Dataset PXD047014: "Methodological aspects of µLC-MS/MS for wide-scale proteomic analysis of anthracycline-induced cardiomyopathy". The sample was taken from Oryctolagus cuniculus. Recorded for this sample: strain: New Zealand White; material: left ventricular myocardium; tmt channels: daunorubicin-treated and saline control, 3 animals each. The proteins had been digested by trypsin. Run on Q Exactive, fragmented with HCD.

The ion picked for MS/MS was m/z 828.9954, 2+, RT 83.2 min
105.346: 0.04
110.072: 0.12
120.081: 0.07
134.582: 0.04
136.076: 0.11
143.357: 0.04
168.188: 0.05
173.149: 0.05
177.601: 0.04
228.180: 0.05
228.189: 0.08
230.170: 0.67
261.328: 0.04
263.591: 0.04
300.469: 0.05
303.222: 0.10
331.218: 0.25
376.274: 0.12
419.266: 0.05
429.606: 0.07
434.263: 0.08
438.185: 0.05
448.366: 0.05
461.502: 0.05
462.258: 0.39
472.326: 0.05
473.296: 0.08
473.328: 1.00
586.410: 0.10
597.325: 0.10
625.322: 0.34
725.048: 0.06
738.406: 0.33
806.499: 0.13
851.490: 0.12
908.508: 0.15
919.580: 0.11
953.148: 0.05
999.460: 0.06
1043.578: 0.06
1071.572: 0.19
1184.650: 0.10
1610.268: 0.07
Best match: (tmt)-TMYLLGYIPK(tmt)
ID confidence: very high, 99%
Modifications: a TMT 6/10/11-plex tag on the N-terminus and a TMT 6/10/11-plex tag on K10
Calculated mass: 1655.9726 Da
Mass error: +2.2 ppm
Bonds covered: 9 of 9
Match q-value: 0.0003
Order taken from the database: none
Ions assigned: imm(Y) (136.08), whole tag (230.17), a(1) (303.22), b(1) (331.22), y(1) (376.27), a(2) (434.26), b(2) (462.26), y(2) (473.33), y(3) (586.41), a(3) (597.33), b(3) (625.32), b(4) (738.41), y(5) (806.50), b(5) (851.49), b(6) (908.51), y(6) (919.58), a(7) (1043.58), b(7) (1071.57), b(8) (1184.65)